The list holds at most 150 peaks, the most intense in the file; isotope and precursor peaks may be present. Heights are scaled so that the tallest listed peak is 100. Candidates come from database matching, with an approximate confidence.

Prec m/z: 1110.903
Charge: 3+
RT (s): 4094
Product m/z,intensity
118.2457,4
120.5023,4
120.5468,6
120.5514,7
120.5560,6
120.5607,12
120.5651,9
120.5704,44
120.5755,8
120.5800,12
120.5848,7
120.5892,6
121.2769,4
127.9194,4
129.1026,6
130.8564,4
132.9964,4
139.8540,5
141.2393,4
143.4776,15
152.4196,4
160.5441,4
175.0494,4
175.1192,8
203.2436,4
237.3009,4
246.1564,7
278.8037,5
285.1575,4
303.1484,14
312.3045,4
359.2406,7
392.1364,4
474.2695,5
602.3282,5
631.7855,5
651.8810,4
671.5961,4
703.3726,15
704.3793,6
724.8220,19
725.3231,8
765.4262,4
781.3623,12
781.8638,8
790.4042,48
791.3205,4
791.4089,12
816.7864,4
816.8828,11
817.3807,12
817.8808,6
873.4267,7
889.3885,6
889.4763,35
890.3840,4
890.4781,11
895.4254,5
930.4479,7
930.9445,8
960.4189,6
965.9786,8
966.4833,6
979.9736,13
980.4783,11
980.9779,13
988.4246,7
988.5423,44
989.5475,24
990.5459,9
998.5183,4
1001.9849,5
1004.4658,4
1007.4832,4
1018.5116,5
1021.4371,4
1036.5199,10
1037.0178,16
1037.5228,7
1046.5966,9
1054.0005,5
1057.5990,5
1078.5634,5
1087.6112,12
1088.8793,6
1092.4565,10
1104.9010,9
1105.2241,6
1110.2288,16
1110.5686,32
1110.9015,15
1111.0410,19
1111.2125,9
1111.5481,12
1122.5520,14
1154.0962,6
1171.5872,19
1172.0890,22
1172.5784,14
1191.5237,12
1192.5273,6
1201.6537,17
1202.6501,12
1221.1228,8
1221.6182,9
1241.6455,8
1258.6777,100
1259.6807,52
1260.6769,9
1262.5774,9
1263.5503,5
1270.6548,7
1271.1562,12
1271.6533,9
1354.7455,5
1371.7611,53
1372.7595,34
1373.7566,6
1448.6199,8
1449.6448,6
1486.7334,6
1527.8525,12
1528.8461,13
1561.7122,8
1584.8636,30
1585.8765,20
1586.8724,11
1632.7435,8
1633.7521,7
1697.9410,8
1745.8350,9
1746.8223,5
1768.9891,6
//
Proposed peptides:
- M(+15.99)K(+27.99)PGC(+57.02)EQFAVAADIALGGVLGNVVVSTQDIAR | 80%
- (+27.99)-M(+15.99)KPGC(+57.02)EQFAVAADIALGGVLGNVVVSTQDIAR | 10%
- anything else | 10%
Organism: Caenorhabditis elegans
Peak assignments for the first candidate: 1258.6777 (y(12)); 1371.7611 (y(13)); 1259.6807 (y(12) isotope); 790.4042 (y(7)); 988.5423 (y(9)); 889.4763 (y(8)); 1372.7595 (y(13) isotope); 1584.8636 (y(16)); 989.5475 (y(9) isotope); 1585.8765 (y(16) isotope); 1201.6537 (y(11)); 1037.0178 (b(20)^2+); 703.3726 (y(6)); 1110.9015 (p^3+); 1122.5520 (b(22)^2+); 1528.8461 (y(15) isotope); 1527.8525 (y(15)); 1202.6501 (y(11) isotope); 1087.6112 (y(10)); 791.4089 (y(7) isotope); 1586.8724 (y(16) 2nd isotope); 890.4781 (y(8) isotope); 990.5459 (y(9) 2nd isotope); 1260.6769 (y(12) 2nd isotope); 1104.9010 (p-18^3+); 175.1192 (y(1)); 1241.6455 (y(12)-17); 1697.9410 (y(17)); 359.2406 (y(3)); 246.1564 (y(2)); 1037.5228 (b(20)^2+ isotope); 1486.7334 (b(29)^2+); 1373.7566 (y(13) 2nd isotope); 1768.9891 (y(18)); 704.3793 (y(6) isotope); 602.3282 (y(5)); 1263.5503 (b(11)); 474.2695 (y(4)); 1354.7455 (y(13)-17); 285.1575 (int(LGN))

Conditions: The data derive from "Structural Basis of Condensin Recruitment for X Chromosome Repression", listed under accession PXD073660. This one is from Caenorhabditis elegans. The study asks how the C. elegans dosage compensation condensin IDC is recruited to the X chromosomes and identifies SDC-3 as an adaptor binding the DPY-27 elbow. Purified recombinant condensin IDC subcomplexes and SDC-3 fragments were cross-linked with BS3 and analysed by cross-linking mass spectrometry to support cryo-EM structural modelling. Sample conditions: treatment: BS3 cross-linking; dose: 0.5 mM BS3; extract: in-gel trypsin digest of cross-linked bands. The proteins had been digested by trypsin. For these measurements the instrument was Orbitrap Ascend.